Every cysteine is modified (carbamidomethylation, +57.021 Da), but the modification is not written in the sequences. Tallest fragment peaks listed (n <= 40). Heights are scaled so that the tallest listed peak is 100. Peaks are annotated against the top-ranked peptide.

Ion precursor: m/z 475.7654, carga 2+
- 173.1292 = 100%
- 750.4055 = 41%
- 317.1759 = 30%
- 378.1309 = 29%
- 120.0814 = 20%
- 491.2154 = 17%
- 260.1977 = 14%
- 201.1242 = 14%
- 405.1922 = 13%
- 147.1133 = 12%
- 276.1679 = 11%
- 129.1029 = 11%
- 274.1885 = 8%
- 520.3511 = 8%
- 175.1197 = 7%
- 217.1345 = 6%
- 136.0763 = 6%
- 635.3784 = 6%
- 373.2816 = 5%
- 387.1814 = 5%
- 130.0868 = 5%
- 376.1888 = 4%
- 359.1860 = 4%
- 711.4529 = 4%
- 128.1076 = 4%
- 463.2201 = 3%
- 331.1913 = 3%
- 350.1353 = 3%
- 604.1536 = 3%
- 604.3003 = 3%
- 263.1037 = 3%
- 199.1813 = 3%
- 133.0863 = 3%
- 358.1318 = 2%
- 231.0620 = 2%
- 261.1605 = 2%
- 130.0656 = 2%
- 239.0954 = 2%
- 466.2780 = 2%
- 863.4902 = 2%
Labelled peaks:
173.13	a2
750.41	y6
378.13	N(+0.98)FD internal
120.08	F immonium
491.22	N(+0.98)FDI internal
260.20	y2
201.12	b2
147.11	y1
129.10	y1-H2O
635.38	y5
373.28	y3
130.09	y1-NH3
376.19	FDI internal
463.22	b4
263.10	N(+0.98)F internal
Leading candidate: TVN(+0.98)FDIIK, almost certain, 99%
Formula: C44H71N9O14
Theoretical neutral mass: 949.5120 Da
Error: +4.4 ppm
Share of listed intensity explained: 67%
Bonds covered: 6 of 7
Source protein: Origin recognition complex subunit 5 (ORC5, O43913)
Position in protein: 422-429
Measured neutral mass: 949.516 Da
Residues the ladder does not order: T1-V2

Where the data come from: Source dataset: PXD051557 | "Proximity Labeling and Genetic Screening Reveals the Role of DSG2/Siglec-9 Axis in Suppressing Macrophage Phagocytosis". Origin (species): Homo sapiens. Sample details: strain: A375 melanoma cell line; material: cells; extract: streptavidin enrichment of biotinylated proteins. The proteins underwent trypsin digestion. The instrument was Q Exactive, and the fragmentation method was HCD.